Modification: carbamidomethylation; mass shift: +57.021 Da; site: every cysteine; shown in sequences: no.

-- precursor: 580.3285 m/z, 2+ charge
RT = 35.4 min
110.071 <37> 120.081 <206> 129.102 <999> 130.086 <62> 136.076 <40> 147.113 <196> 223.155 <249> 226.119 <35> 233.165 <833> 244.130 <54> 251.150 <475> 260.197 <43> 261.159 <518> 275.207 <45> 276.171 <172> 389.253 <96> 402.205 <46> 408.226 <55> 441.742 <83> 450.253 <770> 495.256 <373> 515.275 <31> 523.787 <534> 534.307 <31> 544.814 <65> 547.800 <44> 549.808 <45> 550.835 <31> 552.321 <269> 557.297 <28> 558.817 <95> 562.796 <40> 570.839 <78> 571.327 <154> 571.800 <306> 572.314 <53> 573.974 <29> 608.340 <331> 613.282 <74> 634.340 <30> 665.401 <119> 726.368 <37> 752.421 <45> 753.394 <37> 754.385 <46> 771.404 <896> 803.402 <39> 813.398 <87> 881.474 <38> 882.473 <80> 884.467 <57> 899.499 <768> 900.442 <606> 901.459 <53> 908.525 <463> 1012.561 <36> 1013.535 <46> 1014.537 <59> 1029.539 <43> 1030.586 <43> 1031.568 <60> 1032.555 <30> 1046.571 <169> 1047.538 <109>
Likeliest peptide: IFKYISFNK
Certainty: firm
Lower-ranked matches: none in contention
Monoisotopic mass: 1158.6437 Da
Precursor error: -1.1 ppm
Share of listed intensity explained: 69%
Bond coverage: 8 of 8
Precursor neutral mass: 1158.642 Da
Order not fixed by the main ion series: none
Fragment ions:
120.081: imm(F)
129.102: y1-18
130.086: y1-17
136.076: imm(Y)
147.113: y1
233.165: a2
244.130: y2-17
261.159: b2
276.171: internal FK
389.253: b3
408.226: y3
441.742: b7-17(2+)
450.253: b7(2+)
495.256: y4
515.275: y8-17(2+)
523.787: y8(2+)
534.307: b4-18
552.321: b4
571.327: prec-18(2+)
608.340: y5
665.401: b5
753.394: y6-18
754.385: y6-17
771.404: y6
882.473: b7-17
899.499: b7
1013.535: b8
1014.537: b8 iso1
1029.539: y8-17
1046.571: y8

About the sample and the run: Recorded for this sample: run type: standard. The technique used to fragment the peptides was HCD. These are synthetic peptides, not a digest.